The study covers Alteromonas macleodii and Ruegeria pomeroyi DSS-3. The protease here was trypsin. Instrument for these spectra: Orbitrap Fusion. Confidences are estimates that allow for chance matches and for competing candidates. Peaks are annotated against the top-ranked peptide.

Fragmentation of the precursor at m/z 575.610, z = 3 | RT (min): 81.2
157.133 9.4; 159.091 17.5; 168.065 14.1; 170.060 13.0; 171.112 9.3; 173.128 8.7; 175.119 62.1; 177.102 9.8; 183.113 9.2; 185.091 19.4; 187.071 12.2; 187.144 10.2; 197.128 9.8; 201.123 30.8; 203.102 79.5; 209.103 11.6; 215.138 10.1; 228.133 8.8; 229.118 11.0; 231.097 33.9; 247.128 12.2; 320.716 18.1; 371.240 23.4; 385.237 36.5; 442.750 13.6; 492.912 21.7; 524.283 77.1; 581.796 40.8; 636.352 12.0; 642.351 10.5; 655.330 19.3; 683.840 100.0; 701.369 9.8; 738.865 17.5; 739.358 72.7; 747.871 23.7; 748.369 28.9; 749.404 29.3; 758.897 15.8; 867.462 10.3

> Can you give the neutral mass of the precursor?
First m/z − 1.00728, then × 3: 1723.808 Da.

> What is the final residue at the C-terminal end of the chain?
R = arginine.

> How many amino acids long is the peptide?
Length: 14 residues.

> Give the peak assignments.
175.119	y(1)+
197.128	PV internal
203.102	a(2)+
231.097	b(2)+
320.716	y(5)++
371.240	y(3)+
385.237	y(6)++
442.750	y(7)++
524.283	y(8)++
581.796	y(9)++
655.330	y(10)++
683.840	y(11)++
738.865	y(12)-H2O++
739.358	y(12)-NH3++
747.871	y(12)++
748.369	y(12)++ isotope
867.462	y(7)-NH3+

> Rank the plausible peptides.
TEQGFDYDELRPVR
P(correct): 0.99

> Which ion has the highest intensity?
Peak at m/z 683.840, assigned y(11)++: the last 11 residues (GFDYDELRPVR), charge 2+.

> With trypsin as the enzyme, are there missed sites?
The peptide contains none.

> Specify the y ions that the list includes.
y1, y3, y5, y6, y7, y8, y9, y10, y11 and y12.